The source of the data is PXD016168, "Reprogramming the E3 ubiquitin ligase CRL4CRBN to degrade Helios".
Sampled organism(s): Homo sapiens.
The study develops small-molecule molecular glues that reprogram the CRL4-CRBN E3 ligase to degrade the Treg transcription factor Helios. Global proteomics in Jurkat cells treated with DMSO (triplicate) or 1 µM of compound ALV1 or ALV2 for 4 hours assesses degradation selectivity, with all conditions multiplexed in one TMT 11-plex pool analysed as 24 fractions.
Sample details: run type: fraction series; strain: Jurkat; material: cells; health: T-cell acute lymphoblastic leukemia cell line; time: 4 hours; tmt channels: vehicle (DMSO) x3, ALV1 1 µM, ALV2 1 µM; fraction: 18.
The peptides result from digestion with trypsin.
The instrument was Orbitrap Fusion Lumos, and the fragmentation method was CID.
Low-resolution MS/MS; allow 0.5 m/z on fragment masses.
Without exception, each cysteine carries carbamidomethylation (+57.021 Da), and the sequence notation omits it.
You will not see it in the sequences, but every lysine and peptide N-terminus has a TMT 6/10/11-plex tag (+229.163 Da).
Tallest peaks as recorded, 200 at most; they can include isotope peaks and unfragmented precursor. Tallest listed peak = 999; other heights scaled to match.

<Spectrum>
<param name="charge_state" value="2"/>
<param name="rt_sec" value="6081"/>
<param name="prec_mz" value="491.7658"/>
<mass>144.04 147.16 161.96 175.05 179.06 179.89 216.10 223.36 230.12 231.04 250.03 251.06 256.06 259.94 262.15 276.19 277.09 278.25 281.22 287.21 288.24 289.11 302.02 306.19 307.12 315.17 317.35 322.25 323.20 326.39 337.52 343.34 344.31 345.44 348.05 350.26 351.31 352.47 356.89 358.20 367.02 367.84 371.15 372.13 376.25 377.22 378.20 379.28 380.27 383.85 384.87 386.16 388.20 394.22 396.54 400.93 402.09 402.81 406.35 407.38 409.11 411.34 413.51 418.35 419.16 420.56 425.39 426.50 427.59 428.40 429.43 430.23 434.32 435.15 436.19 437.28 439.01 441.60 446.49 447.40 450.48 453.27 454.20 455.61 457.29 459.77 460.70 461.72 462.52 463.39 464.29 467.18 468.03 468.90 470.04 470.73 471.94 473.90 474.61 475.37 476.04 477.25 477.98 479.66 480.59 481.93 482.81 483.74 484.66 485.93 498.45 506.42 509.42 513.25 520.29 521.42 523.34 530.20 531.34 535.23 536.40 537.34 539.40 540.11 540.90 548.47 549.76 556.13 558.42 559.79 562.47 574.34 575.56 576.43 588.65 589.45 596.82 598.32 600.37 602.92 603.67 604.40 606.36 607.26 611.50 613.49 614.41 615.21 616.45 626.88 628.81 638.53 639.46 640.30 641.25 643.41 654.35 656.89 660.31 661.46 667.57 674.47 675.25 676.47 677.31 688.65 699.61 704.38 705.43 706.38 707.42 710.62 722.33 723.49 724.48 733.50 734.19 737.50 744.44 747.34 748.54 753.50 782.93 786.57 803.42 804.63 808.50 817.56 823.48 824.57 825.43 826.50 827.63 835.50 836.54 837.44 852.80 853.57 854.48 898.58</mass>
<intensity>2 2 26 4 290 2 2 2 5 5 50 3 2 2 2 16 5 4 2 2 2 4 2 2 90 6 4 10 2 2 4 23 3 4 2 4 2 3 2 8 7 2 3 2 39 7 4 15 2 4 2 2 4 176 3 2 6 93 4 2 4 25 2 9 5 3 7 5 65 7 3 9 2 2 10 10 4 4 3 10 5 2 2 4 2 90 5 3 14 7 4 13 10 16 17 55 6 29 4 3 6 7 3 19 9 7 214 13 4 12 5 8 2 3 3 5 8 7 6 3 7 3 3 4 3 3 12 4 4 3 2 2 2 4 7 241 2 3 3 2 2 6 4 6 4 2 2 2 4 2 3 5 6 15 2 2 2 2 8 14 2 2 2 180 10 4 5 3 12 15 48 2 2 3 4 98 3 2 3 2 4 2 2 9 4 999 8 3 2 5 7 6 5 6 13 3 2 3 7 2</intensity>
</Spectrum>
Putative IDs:
- LFVSGAC: 99%
Backbone bonds with an ion: 5 of 6; Protein match: Guanine nucleotide-binding protein G(I)/G(S)/G(T) subunit beta-1 (GNB1, P62873); Position in protein: 198-204; Neutral mass: 981.517 Da; Peptide ends: one end was not made by the enzyme
Peak labels: [(804.63, "b6"), (179.06, "y1"), (589.45, "b3"), (482.81, "parent-H2O²⁺"), (676.47, "b4"), (394.22, "y4"), (733.50, "b5"), (307.12, "y3"), (250.03, "y2"), (376.25, "y4-H2O"), (343.34, "b1"), (677.31, "b4+i"), (377.22, "y4-H2O+i")]